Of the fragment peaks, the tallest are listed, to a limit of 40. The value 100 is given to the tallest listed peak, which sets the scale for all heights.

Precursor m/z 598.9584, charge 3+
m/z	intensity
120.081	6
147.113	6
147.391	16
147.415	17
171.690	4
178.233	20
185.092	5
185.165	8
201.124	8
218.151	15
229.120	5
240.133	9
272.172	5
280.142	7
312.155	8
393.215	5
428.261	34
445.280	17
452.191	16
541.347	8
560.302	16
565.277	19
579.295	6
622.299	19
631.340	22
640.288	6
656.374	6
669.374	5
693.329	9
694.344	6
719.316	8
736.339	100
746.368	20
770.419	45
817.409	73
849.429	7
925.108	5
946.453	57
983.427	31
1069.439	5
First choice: [Carbamyl]-HVGDLGNIEADADGAVAK (favoured)
Neutral mass: 1793.853 Da
Marked peaks: 736.34 (b7); 817.41 (y9); 946.45 (y10); 631.34 (y7); 746.37 (y8); 622.30 (b6); 565.28 (b5); 445.28 (y5); 560.30 (y6); 452.19 (b4); 218.15 (y2); 201.12 (y2-NH3); 719.32 (b7-NH3); 280.14 (b2); 849.43 (b8); 147.11 (y1); 229.12 (int. DL)

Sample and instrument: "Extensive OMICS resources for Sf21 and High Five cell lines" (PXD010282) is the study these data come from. Organisms in this study: Spodoptera frugiperda and Trichoplusia ni. Recorded for this sample: strain: High Five; material: cells; extract: tryptic peptides, high pH reversed-phase prefractionated; method: MaxQuant Andromeda peak list, HCD FTMS. The sample was digested using trypsin. The software merged each recognised isotope cluster into one peak at charge 1.